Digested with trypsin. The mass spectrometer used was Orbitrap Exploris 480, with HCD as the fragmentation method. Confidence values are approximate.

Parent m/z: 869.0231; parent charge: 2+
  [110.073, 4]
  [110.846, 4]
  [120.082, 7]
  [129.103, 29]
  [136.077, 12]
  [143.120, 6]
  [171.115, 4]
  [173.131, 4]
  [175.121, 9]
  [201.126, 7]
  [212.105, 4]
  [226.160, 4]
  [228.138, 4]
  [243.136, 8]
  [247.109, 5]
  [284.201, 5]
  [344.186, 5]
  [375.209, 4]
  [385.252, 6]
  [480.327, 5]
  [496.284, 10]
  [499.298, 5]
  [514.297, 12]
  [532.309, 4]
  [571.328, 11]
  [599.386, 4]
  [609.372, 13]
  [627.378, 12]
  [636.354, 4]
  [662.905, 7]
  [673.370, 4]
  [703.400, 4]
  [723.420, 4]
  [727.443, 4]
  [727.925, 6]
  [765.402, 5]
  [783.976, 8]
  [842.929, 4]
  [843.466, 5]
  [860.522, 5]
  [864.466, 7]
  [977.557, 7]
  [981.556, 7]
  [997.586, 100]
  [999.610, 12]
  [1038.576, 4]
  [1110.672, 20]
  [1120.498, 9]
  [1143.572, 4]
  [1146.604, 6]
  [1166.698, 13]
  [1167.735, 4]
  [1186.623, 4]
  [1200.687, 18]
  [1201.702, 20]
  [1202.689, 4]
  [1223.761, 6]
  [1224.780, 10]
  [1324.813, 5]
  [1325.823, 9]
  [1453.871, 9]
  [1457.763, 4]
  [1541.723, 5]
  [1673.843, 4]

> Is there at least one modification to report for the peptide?
No, none.

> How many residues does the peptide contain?
The peptide is 16 residues long.

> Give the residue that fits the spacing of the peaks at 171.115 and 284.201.
It works out to 113.086, which fits leucine or isoleucine (L/I) (residue mass 113.084).

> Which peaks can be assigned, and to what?
y1 = 175.12, y6 = 673.37, y9 = 997.59, y9++ = 499.30, y10 = 1110.67, y11 = 1223.76, y12 = 1324.81, y12++ = 662.91, y13 = 1453.87, y13++ = 727.44, y14++ = 783.98, b2 = 171.12, b3 = 284.20, b5 = 514.30, b6 = 627.38, b5-H2O = 496.28, b6-H2O = 609.37, a2 = 143.12, a6 = 599.39, precursor-NH3++ = 860.52, internal PK = 226.16, internal IE = 243.14, internal IET = 344.19

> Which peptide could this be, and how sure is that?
{"GIIETLLPKVEAVAQR": "99%"}